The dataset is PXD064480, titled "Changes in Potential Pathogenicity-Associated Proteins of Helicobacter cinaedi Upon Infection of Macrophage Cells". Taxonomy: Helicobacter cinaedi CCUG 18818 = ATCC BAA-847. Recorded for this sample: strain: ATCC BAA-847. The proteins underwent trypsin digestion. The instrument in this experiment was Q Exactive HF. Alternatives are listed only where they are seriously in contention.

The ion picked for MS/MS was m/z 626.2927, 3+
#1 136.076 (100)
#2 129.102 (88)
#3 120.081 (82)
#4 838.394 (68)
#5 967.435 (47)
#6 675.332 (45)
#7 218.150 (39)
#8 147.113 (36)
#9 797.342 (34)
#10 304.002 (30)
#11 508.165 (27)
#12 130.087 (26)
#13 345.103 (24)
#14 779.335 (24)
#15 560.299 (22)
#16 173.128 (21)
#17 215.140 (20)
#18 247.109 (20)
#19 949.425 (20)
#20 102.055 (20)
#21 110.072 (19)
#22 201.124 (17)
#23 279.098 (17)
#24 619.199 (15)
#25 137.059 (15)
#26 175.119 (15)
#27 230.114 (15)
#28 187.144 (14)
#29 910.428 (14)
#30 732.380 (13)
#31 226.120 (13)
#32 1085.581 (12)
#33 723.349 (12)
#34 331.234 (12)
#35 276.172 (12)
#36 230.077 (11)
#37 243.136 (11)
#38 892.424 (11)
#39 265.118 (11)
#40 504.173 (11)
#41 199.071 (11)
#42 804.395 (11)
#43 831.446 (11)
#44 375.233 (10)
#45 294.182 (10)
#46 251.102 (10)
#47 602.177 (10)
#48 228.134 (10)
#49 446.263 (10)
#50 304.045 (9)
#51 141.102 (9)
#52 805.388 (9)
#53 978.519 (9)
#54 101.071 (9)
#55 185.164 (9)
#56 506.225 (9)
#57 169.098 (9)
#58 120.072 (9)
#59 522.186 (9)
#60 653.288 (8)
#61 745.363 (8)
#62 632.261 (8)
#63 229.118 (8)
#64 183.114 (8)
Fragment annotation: 147.113 (y1) | 218.150 (y2) | 331.234 (y3) | 446.263 (y4) | 560.299 (y5) | 675.332 (y6) | 838.394 (y7) | 967.435 (y8) | 276.172 (b2) | 506.225 (b4) | 653.288 (b5) | 797.342 (b7) | 910.428 (b8) | 129.102 (y1-H2O) | 130.087 (y1-NH3) | 201.124 (y2-NH3) | 949.425 (y8-H2O) | 779.335 (b7-H2O) | 892.424 (b8-H2O) | 215.140 (internal-IE-CO) | 229.118 (internal-DI) | 230.077 (internal-DN) | 243.136 (internal-IE) | 251.102 (internal-YD-CO) | 279.098 (internal-YD) | 345.103 (internal-DND) | 508.165 (internal-YDND) | 522.186 (internal-EYDN) | 102.055 (Imm-E) | 120.081 (Imm-F) | 136.076 (Imm-Y)
Peptide: FKDDFGSIEYDNDIAK
Match probability: 99%
Other possibilities: none close
Modifications: none; Chemical formula: C84H121N19O30; Calculated monoisotopic mass: 1875.8527 Da; Stretches of unproven order: F1-K2, G6-S7